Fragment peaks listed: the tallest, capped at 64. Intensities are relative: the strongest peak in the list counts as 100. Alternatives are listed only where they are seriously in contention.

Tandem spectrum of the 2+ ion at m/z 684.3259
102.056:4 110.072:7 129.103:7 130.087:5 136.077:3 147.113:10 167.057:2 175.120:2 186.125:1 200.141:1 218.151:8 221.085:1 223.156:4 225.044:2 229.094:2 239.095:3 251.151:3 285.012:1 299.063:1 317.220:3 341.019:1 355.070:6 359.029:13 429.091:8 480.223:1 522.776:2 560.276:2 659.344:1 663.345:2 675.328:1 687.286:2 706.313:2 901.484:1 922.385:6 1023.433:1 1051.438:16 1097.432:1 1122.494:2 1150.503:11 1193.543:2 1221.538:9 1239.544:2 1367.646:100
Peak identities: 147.11 [y1] | 218.15 [y2] | 317.22 [y3] | 522.78 [y9^2] | 480.22 [b4] | 706.31 [b6] | 922.39 [b8] | 1051.44 [b9] | 1150.50 [b10] | 1221.54 [b11] | 129.10 [y1-H2O] | 130.09 [y1-NH3] | 200.14 [y2-H2O] | 1193.54 [a11] | 675.33 [precursor-H2O^2] | 1367.65 [precursor] | 102.06 [imm(E)]
Proposed peptide: [Gln->pyro-Glu]-QPDRPESEEVAK
Probability correct: 0.99
Other possibilities: -
Monoisotopic mass: 1366.6365 Da
Matched intensity: 72%
Bonds covered: 7 of 11
Measured neutral mass: 1366.637 Da

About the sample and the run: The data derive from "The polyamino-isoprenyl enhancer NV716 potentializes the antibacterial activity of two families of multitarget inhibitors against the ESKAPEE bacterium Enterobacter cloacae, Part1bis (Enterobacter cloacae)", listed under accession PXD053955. Sample species: Enterobacter cloacae. Sample details: strain: ATCC 23355; material: cell lysate; extract: streptavidin enrichment of click-labelled proteins. Enzyme used for proteolysis: trypsin. Instrument for these spectra: Q Exactive Plus. Processing: isotope clusters collapsed and converted to charge 1; other peaks left as measured.